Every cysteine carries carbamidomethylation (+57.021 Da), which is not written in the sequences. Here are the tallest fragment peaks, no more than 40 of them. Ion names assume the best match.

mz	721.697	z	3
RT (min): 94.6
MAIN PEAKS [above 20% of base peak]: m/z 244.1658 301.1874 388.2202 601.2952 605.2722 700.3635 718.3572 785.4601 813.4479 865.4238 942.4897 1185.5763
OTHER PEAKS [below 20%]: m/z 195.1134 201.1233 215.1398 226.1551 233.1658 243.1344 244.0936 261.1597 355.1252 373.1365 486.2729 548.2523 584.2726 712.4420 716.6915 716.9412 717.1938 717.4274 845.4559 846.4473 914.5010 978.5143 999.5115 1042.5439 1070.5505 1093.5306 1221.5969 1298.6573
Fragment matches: 244.17 = y2, 301.19 = y3, 388.22 = y4, 548.25 = y5, 605.27 = y6, 718.36 = y7, 865.42 = y8, 978.51 = y9, 1093.53 = y10, 1221.60 = y12, 486.27 = b4, 601.30 = b5, 700.36 = b6, 813.45 = b7, 942.49 = b8, 999.51 = b9, 1070.55 = b10, 1185.58 = b11, 1298.66 = b12, 226.16 = y2-18, 584.27 = b5-17, 914.50 = a8, 215.14 = internal-TL, 233.17 = internal-IF-28, 243.13 = internal-IE, 244.09 = internal-GAD, 261.16 = internal-IF, 373.14 = internal-EGAD
Peptide call: RTLDDVIEGADIFLGCSGPK (very strong)
Modified residues: only the fixed ones
Molecular formula: C93H151N25O32S
Theoretical neutral mass: 2162.0678 Da
Cleavages seen: 15 of 19
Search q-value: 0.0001
Order not fixed by the main ion series: R1-D4, P19-K20

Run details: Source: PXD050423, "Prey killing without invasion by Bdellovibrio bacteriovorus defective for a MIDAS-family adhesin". Conditions of this sample: organism: Escherichia coli prey with Bdellovibrio bacteriovorus predator; strain: B. bacteriovorus HD100 Δbd0875 on E. coli S17-1; material: empty bdelloplasts enriched by Percoll gradient; genotype: predator deletion of bd0875 (MIDAS adhesin). Peptides were generated by digestion with trypsin. Fragmentation: HCD; instrument: Q Exactive.